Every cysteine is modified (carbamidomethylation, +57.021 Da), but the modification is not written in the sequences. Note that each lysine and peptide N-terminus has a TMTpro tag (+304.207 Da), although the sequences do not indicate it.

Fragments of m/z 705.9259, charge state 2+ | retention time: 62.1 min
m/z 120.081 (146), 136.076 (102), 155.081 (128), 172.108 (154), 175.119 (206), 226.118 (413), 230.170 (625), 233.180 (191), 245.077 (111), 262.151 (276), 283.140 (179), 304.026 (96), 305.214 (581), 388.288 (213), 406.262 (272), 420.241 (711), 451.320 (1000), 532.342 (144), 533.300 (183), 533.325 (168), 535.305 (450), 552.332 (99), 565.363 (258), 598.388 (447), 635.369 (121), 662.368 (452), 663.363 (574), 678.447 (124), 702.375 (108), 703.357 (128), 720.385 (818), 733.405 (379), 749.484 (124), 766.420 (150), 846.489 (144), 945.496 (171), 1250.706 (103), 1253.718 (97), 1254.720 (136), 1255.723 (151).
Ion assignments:
451.320  y1 +K
565.363  y2 +N
678.447  y3 +L
749.484  y4 +A
420.241  b1 +D
533.325  b2 +I
662.368  b3 +E
733.405  b4 +A
846.489  b5 +L
305.214  intact tag
Top hit: DIEALNK
Estimated confidence: 99%
Formula: C50[13C]14H109N11[15N]4O19
Calculated monoisotopic mass: 1409.8375 Da
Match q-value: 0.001
Source protein: Aldo-keto reductase family 1 member D1 (Akr1d1, P31210)
Residues: 298-304
Protein's organism: Rattus norvegicus
Neutral mass: 1409.837 Da
Order not shown by the fragments: none

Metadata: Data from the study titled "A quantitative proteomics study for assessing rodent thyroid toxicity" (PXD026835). Sample origin: Rattus norvegicus. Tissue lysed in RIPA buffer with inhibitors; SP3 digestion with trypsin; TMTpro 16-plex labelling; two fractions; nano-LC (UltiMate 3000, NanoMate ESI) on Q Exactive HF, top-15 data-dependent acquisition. The protease used was trypsin. Acquisition details: instrument Q Exactive HF, fragmentation HCD.